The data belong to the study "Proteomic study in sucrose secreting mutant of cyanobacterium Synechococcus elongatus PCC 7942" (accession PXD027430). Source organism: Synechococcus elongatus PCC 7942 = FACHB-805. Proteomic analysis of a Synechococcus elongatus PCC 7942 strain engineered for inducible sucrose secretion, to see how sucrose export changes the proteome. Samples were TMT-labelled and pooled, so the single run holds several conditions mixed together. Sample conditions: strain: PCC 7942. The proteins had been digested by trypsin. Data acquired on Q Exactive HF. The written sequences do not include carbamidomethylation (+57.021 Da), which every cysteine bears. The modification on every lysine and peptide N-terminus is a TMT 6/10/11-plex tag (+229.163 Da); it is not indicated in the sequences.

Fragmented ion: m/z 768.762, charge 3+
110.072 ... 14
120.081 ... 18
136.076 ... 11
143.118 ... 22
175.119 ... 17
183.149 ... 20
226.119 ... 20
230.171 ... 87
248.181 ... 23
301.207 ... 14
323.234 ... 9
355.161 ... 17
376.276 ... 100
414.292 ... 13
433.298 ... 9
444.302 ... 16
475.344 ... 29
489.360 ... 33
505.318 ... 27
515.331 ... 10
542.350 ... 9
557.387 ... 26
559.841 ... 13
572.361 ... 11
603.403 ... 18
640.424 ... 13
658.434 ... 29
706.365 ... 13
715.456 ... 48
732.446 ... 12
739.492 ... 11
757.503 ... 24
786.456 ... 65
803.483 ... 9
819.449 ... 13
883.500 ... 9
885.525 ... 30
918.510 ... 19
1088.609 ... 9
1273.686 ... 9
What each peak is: 376.276: y1 +K, 475.344: y2 +V, 603.403: y3 +Q, 732.446: y4 +E, 803.483: y5 +A, 918.510: y6 +D, 444.302: b2 +TL, 557.387: b3 +I, 658.434: b4 +T, 757.503: b5 +V, 1088.609: b8 +TDD, 1273.686: b11 +GAG, 786.456: y5-NH3, 640.424: b4-H2O, 739.492: b5-H2O, 230.171: intact tag
Rank 1: TLITVTDDGAGIDAEQVK
Reliability: 99%
Alternatives: none close
Formula: C94[13C]8H172N22[15N]2O35 | Share of listed intensity explained: 53% | Cleavages seen: 12 of 17 | Order not fixed by the main ion series: T1-L2, T6-D8, G9-G11